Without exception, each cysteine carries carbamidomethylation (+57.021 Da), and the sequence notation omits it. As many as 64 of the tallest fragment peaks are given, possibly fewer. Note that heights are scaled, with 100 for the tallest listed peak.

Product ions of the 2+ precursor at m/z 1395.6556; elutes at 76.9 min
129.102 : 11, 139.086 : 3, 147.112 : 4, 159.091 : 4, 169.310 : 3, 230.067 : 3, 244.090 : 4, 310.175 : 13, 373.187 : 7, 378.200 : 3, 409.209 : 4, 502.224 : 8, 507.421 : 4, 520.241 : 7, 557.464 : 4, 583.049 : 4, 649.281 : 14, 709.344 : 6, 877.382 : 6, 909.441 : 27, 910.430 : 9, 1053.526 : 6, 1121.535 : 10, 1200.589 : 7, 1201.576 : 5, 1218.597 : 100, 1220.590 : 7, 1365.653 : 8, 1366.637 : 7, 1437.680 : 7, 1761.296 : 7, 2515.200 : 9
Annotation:
| m/z | ion |
|---|---|
| 147.112 | y1 +K |
| 310.175 | y2 +Y |
| 709.344 | y6 |
| 1121.535 | y10 |
| 1218.597 | y11 +P |
| 1365.653 | y12 +F |
| 520.241 | b4 |
| 649.281 | b5 +E |
| 877.382 | b7 +ID |
| 129.102 | y1-18 |
| 1200.589 | y11-18 |
| 1201.576 | y11-17 |
| 373.187 | b3-18 |
| 502.224 | b4-18 |
| 244.090 | int. DQ |
| 409.209 | int. PPDV |
Candidate sequences:
  (fo)-FSKEEIDQMFAAFPPDVTGNLDYK (40%)

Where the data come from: Species: Mus musculus. The sample: material: heart. Digested with trypsin. The instrument used was Q Exactive.